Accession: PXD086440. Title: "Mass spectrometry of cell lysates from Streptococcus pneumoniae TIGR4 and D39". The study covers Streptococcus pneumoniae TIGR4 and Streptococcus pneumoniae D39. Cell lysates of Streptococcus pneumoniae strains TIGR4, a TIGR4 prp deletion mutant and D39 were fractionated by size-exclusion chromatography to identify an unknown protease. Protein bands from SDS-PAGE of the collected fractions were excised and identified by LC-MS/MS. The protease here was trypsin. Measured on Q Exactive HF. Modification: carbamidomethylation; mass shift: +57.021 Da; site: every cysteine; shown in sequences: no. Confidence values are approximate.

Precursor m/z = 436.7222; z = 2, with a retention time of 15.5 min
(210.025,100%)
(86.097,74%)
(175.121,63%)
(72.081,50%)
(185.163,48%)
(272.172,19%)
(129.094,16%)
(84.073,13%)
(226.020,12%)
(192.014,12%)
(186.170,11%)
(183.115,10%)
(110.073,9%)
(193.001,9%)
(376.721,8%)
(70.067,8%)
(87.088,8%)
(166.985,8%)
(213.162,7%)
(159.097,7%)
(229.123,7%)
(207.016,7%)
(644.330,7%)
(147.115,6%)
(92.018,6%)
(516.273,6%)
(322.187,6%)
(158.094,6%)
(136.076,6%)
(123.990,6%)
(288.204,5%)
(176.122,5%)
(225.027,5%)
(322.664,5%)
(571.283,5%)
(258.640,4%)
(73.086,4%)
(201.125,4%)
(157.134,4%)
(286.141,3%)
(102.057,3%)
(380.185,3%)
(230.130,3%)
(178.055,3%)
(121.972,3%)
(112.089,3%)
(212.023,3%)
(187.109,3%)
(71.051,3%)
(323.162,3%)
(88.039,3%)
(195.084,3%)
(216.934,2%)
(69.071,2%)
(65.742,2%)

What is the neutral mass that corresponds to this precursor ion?
With 1.00728 as the proton mass, (m/z − 1.00728) × 2 = 871.430 Da.

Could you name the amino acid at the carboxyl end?
R = arginine.

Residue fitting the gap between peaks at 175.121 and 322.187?
Taking the difference yields 147.066, in agreement with phenylalanine (F), residue mass 147.068.

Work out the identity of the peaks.
ion	m/z
imm(L/I)	86.097
y1	175.121
imm(H)	110.073
b2	229.123
y6	644.330
y4	516.273
y2	322.187
y1-NH3	158.094
y6 2+	322.664
y4 2+	258.640
a2	201.125
b3	286.141
y7 2+	380.185
imm(R-NH3)	112.089
imm(D)	88.039

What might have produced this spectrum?
  LDGAGHFR (98%)

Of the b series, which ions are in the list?
b2 and b3.

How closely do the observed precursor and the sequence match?
The error is -0.2 ppm relative to the theoretical m/z of 436.7223.

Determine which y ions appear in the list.
y1, y2, y4, y6 and y7.

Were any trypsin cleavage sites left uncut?
No, none.